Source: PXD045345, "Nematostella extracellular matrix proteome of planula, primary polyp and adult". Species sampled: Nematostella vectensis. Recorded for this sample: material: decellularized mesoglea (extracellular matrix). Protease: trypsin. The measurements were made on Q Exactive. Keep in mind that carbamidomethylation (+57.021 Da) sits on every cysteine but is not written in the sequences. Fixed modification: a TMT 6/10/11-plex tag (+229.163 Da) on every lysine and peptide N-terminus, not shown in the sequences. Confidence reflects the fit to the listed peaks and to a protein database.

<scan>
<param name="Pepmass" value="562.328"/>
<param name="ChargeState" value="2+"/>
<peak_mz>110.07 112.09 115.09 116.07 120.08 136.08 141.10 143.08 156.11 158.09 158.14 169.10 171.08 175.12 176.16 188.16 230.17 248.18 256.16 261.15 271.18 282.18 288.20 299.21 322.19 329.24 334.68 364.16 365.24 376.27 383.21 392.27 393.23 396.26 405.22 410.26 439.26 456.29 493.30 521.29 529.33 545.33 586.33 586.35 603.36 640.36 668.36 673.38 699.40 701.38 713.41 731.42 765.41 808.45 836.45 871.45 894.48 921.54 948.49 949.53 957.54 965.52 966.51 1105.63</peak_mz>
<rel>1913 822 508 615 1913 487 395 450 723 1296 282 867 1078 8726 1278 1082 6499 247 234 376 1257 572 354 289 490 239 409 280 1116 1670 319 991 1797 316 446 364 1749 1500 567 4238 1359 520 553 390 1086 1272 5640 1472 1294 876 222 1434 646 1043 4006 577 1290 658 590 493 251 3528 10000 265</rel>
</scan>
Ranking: {"YQFPALR": "99%"}
Modifications: only the fixed ones; Molecular formula: C51[13C]4H83N12[15N]O12; Theoretical neutral mass: 1122.6389 Da; Explained intensity: 58%; Bonds covered: 6 of 6; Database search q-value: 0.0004; Precursor neutral mass: 1122.641 Da
Fragment annotation: y1 (175.12), y2 (288.20), y4 (456.29), y5 (603.36), y6 (731.42), b1 (393.23), b2 (521.29), b3 (668.36), b4 (765.41), b5 (836.45), b6 (949.53), y1-NH3 (158.09), y2-NH3 (271.18), y4-NH3 (439.26), y5-NH3 (586.33), a1 (365.24), a2 (493.30), a3 (640.36), a5 (808.45), a6 (921.54), internal PA-CO (141.10), internal PA (169.10), internal PAL (282.18), R-NH3 immonium (112.09), F immonium (120.08), Y immonium (136.08), intact tag (230.17)